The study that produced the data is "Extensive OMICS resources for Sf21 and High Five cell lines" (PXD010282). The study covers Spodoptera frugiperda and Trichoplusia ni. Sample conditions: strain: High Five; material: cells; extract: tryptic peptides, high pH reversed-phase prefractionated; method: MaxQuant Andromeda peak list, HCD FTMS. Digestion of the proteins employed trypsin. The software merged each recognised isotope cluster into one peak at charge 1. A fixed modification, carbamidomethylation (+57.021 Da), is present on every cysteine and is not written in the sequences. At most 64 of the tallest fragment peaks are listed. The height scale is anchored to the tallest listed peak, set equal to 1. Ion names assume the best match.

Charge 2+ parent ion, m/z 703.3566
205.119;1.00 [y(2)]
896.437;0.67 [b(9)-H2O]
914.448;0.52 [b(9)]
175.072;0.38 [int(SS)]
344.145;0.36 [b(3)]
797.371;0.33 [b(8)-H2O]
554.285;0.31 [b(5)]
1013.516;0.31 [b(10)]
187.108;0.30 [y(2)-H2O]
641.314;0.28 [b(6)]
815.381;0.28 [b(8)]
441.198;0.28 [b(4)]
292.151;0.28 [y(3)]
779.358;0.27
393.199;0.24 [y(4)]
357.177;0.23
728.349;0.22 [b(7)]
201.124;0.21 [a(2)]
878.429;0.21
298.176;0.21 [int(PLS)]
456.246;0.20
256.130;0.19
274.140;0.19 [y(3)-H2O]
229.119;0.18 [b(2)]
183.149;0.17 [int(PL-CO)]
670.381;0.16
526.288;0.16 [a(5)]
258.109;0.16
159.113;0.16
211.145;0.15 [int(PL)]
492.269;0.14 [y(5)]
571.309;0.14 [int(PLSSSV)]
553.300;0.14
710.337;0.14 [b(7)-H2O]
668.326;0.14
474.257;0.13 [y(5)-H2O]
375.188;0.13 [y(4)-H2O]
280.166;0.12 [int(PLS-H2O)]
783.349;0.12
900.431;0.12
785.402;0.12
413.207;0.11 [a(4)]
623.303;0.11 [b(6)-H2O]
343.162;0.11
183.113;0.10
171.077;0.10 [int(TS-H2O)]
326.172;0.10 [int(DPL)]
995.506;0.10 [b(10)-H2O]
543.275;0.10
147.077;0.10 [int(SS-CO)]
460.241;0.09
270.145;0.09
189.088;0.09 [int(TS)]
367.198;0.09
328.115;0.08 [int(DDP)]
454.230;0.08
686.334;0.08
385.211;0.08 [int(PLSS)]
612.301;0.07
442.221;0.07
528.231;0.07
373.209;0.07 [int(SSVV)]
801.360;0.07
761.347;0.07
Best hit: IDDPLSSSVVTSSV
Certainty: 99%
Competing matches: n/a
Calculated mass: 1404.6984 Da | Precursor error: +0.2 ppm | Share of listed intensity explained: 73% | Bond coverage: 11 of 13 | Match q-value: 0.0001 | Organism: Trichoplusia ni